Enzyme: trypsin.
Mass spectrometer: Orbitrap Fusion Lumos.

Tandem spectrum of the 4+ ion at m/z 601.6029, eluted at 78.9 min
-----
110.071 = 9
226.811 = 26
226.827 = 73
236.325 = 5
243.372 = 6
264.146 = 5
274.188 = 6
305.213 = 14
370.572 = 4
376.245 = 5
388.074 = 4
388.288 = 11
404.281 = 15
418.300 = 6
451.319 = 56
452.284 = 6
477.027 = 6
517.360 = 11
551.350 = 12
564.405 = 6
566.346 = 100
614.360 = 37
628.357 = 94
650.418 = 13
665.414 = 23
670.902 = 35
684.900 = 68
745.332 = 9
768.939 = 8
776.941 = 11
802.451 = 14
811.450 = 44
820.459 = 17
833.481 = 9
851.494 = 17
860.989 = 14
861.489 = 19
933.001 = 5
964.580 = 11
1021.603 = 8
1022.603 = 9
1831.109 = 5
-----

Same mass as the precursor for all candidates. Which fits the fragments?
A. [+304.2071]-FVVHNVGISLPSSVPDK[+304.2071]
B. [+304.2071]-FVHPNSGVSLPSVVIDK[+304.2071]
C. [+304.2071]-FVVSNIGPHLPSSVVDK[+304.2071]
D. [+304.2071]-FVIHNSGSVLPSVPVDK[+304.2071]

C, i.e. [+304.2071]-FVVSNIGPHLPSSVVDK[+304.2071].

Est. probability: 99%
Explained peaks: imm(H) at 110.071 | cleaved tag at 305.213 | y1+ at 451.319 | b1+ at 452.284 | b2+ at 551.350 | y2+ at 566.346 | b9++ at 628.357 | b3+ at 650.418 | y3+ at 665.414 | b10++ at 684.900 | b12++ at 776.941 | b13-H2O++ at 811.450 | b13++ at 820.459 | b5-H2O+ at 833.481 | b5+ at 851.494 | b14-H2O++ at 860.989 | b14-H2O++ isotope at 861.489 | b6+ at 964.580 | b7+ at 1021.603 | b7+ isotope at 1022.603